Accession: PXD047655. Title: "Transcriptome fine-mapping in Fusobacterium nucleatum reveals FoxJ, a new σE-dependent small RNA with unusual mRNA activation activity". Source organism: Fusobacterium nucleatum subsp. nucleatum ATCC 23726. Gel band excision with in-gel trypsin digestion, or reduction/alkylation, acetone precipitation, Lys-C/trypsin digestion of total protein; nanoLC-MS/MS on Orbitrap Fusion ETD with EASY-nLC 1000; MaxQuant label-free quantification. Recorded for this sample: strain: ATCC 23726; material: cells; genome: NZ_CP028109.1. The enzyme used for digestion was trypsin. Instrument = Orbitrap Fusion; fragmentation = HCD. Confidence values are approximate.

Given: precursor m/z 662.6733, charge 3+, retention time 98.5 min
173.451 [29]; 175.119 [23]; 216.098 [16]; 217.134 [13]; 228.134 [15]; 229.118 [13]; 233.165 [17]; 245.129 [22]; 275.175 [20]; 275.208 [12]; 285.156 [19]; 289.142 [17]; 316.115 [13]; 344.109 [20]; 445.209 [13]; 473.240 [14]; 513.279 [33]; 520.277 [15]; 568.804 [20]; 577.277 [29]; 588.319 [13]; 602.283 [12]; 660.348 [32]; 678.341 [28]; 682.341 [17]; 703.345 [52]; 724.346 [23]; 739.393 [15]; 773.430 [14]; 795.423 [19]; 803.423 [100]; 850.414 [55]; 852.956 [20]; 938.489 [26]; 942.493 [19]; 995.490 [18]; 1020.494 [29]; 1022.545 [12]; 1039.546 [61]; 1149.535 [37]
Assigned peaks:
229.118 b4-H2O²⁺
275.208 y2
473.240 int. LDFP
520.277 y8²⁺
568.804 y9²⁺
588.319 b5
602.283 int. PFLDE
682.341 y5
703.345 b6
795.423 y6
850.414 b7
942.493 y7
1039.546 y8
ID: KMSQLDFPPFLDEYKK (99%)
PTMs: none | Elemental formula: C93H140N20O26S | Precursor error: +0.6 ppm | Matched intensity: 33% | Cleavages seen: 8 of 15 | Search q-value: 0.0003 | Precursor neutral mass: 1984.998 Da